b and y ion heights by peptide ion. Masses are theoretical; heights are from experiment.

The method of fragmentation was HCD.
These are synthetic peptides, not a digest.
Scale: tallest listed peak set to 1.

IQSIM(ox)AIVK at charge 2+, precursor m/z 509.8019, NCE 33
777.45 1.00 [y7]
242.15 0.37 [b2]
147.11 0.33 [y1]
430.30 0.22 [y4]
905.51 0.20 [y8]
577.34 0.19 [y5]
246.18 0.18 [y2]
690.42 0.13 [y6]
359.27 0.10 [y3]
329.18 0.07 [b3]
660.34 0.04 [b6]
345.71 0.03 [y6++]
453.26 0.02 [y8++]

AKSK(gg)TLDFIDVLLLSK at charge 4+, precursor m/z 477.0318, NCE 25
460.31 1.00 [y4]
617.33 0.87 [b10++]
666.86 0.55 [b11++]
347.23 0.50 [y3]
573.40 0.46 [y5]
787.49 0.38 [y7]
234.14 0.32 [y2]
503.27 0.28 [b8++]
672.47 0.16 [y6]
230.66 0.14 [y4++]
559.81 0.14 [b9++]
287.20 0.12 [y5++]
723.40 0.12 [b12++]
858.47 0.11 [b7]
1005.54 0.10 [b8]
1233.65 0.09 [b10]
147.11 0.08 [y1]
411.89 0.06 [b10+++]
743.44 0.06 [b6]
200.14 0.05 [b2]
779.95 0.05 [b13++]
429.74 0.04 [b7++]
630.36 0.04 [b5]
900.58 0.04 [y8]
1118.62 0.04 [b9]
336.74 0.03 [y6++]
372.22 0.03 [b6++]
529.31 0.03 [b4]
1332.72 0.03 [b11]
174.12 0.02 [y3++]
1162.67 0.02 [y10]

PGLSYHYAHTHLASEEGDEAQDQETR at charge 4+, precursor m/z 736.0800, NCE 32
648.29 1.00 [y5]
776.35 0.77 [y6]
983.44 0.70 [b18++]
847.39 0.46 [y7]
533.27 0.45 [y4]
655.96 0.42 [b18+++]
1047.96 0.35 [b19++]
276.17 0.33 [y2]
724.86 0.29 [b13++]
689.34 0.23 [b12++]
405.21 0.22 [y3]
832.89 0.22 [b15++]
897.42 0.22 [b16++]
925.93 0.19 [b17++]
175.12 0.17 [y1]
632.80 0.17 [b11++]
155.08 0.16 [b2]
598.61 0.13 [b16+++]
698.98 0.13 [b19+++]
655.32 0.12 [b6]
1083.48 0.12 [b20++]
818.38 0.09 [b7]
976.43 0.09 [y8]
268.17 0.07 [b3]
388.68 0.07 [y6++]
617.62 0.07 [b17+++]
768.37 0.07 [b14++]
889.42 0.07 [b8]
1148.48 0.07 [y10]
424.20 0.06 [y7++]
1026.48 0.06 [b9]
1127.53 0.06 [b10]
328.16 0.04 [b6++]
355.20 0.04 [b4]
518.26 0.04 [b5]
555.60 0.04 [b15+++]
907.89 0.04 [y16++]
1448.71 0.04 [b13]
409.70 0.03 [b7++]
483.57 0.03 [b13+++]
512.58 0.03 [b14+++]
513.74 0.03 [b9++]
564.27 0.03 [b10++]
1062.46 0.03 [y19++]
1091.46 0.03 [y9]
1264.59 0.03 [b11]
1377.67 0.03 [b12]
267.14 0.01 [y4++]
445.21 0.01 [b8++]
605.60 0.01 [y16+++]
722.66 0.01 [b20+++]
839.36 0.01 [y15++]

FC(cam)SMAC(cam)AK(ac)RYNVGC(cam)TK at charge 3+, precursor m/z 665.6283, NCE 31
844.39 1.00 [y14++]
735.35 0.29 [y12++]
924.40 0.25 [y15++]
699.83 0.21 [y11++]
800.87 0.21 [y13++]
308.11 0.11 [b2]
924.89 0.11 [b15++]
465.21 0.09 [y4]
619.82 0.07 [y10++]
248.16 0.06 [y2]
147.11 0.05 [y1]
395.14 0.04 [b3]
564.28 0.04 [y5]
408.19 0.03 [y3]
584.30 0.02 [y9++]
678.32 0.02 [y6]
997.49 0.02 [y8]
1238.63 0.02 [y10]
1167.59 0.01 [y9]

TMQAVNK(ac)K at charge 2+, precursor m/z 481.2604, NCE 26
729.43 1.00 [y6]
601.37 0.75 [y5]
233.10 0.36 [b2]
431.26 0.33 [y3]
530.33 0.32 [y4]
365.22 0.18 [y6++]
361.15 0.15 [b3]
430.74 0.13 [y7++]
432.19 0.10 [b4]
317.22 0.09 [y2]
147.11 0.04 [y1]
265.67 0.03 [y4++]
860.47 0.03 [y7]
531.26 0.01 [b5]